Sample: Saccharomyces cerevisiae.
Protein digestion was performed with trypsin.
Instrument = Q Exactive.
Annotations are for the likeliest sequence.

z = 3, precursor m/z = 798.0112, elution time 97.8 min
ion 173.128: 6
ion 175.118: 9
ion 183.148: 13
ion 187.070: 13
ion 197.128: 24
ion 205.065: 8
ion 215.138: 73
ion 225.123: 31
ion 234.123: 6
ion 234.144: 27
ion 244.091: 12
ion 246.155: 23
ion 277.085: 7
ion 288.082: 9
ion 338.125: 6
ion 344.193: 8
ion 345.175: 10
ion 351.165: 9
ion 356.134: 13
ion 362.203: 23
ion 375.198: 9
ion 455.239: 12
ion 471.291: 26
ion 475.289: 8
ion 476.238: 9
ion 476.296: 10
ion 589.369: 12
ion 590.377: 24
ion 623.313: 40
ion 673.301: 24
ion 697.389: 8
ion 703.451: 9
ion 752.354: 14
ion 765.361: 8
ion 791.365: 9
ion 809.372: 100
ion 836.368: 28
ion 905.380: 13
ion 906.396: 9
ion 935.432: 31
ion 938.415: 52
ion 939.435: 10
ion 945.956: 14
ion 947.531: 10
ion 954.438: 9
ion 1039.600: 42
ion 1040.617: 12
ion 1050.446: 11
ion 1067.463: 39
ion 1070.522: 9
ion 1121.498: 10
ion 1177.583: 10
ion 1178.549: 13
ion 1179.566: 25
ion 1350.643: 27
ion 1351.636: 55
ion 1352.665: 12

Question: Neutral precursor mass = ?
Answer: 2391.012 Da = 3 × (m/z − 1.00728).

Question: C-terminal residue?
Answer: Residue: arginine (R).

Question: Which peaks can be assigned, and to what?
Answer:
- 175.12: y1+ +R
- 246.16: y2+ +A
- 375.20: y3+ +E
- 476.24: y4+ +T
- 623.31: y5+ +F
- 752.35: y6+ +E
- 809.37: y7+ +G
- 938.42: y8+ +E
- 1067.46: y9+ +E
- 455.24: b4+
- 673.30: b5+ +W[Dioxidation]
- 836.37: b6+ +Y
- 935.43: b7+ +V
- 1121.50: b9+ +GE
- 791.37: y7-H2O+
- 1050.45: y9-NH3+
- 244.09: int GEG

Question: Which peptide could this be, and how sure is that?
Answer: AFVHW[Dioxidation]YVGEGM[Oxidation]EEGEFTEAR (confidence 0.90)

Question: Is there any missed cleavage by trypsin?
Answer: Zero.

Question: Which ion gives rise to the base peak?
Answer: m/z 809.372 represents y7+, namely the last 7 residues (GEFTEAR), charge 1+.